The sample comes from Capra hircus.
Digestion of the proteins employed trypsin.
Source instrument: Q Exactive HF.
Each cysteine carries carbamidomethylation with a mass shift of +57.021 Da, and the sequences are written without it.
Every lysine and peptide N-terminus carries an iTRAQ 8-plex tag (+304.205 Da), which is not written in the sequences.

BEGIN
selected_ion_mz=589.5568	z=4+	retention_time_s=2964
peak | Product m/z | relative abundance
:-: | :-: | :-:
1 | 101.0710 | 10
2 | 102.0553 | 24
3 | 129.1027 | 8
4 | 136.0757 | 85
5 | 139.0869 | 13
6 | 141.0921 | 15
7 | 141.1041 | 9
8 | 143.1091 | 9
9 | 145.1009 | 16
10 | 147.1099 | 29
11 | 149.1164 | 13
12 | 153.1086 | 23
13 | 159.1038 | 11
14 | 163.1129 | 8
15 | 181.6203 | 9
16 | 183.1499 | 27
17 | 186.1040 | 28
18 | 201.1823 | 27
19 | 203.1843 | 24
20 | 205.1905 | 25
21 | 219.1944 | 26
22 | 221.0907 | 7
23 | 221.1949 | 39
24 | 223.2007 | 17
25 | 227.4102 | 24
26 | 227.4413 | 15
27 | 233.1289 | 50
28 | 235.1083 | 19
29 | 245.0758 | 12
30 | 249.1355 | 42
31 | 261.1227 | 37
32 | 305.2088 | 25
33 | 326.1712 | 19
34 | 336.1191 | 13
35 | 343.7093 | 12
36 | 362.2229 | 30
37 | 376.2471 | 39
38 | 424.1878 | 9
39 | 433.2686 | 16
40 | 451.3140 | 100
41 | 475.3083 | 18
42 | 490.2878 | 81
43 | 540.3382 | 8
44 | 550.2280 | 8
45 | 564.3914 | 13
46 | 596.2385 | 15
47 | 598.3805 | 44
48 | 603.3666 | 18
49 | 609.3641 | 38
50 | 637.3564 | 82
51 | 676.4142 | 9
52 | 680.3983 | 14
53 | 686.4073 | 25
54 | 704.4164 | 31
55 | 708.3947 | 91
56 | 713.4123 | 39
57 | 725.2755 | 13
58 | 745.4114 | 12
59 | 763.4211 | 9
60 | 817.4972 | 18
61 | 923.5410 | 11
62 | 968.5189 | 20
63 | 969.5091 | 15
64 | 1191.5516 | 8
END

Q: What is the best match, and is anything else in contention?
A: AGGFAPYYGDEPIDFK - 0.99

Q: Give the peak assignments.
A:
mz,ion
451.3140,y1
598.3805,y2
713.4123,y3
923.5410,y5
376.2471,b1
433.2686,b2
490.2878,b3
637.3564,b4
708.3947,b5
968.5189,b7
609.3641,a4
680.3983,a5
326.1712,int PID
336.1191,int YGD
725.2755,int PYYGDE
102.0553,imm E
136.0757,imm Y
305.2088,whole tag

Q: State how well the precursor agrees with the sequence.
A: By calculation the m/z is 589.5584, which means an error of -2.7 ppm.